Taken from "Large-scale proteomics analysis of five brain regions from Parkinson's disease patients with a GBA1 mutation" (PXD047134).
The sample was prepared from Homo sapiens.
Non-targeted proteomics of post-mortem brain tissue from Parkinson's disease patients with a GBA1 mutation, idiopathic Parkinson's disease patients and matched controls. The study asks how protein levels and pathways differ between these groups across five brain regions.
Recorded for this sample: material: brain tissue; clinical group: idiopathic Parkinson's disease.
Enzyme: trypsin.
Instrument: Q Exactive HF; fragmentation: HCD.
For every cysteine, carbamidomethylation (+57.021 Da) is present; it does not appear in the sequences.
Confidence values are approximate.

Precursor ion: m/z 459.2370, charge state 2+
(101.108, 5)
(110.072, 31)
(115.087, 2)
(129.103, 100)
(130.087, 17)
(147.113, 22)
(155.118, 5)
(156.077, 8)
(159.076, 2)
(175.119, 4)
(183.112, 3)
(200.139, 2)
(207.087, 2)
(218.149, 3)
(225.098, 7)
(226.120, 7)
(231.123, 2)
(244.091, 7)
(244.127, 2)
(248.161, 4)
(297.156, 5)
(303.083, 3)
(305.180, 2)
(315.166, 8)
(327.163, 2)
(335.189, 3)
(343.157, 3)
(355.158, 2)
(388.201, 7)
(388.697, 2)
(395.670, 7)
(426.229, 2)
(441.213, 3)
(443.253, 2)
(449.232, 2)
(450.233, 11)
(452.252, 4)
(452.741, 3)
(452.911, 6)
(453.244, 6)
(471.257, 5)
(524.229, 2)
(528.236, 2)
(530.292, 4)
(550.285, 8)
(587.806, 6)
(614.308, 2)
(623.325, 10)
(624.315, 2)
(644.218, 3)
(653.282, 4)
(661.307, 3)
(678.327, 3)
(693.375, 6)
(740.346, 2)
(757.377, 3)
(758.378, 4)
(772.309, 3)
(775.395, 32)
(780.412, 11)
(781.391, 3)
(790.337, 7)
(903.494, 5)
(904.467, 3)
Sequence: HSTLSSSAK (high)
PTMs: none; Elemental formula: C37H64N12O15; Calculated monoisotopic mass: 916.4614 Da; Matched intensity: 49%; Bond coverage: 5 of 8; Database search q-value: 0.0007; Organism: Homo sapiens; Neutral mass: 916.459 Da
What each peak is:
147.113,y1
218.149,y2
305.180,y3
693.375,y7
780.412,y8
225.098,b2
129.103,y1-H2O
130.087,y1-NH3
231.123,y5-H2O++
207.087,b2-H2O
450.233,prec-H2O++
101.108,immonium K
110.072,immonium H
Likely co-fragmented peptide: KADGVKPQTNSTK (3+), giving b2 200.139, y2 248.161, b3 315.166, y3 335.189, y4 449.232, b5 471.257, y5 550.285, y7 775.395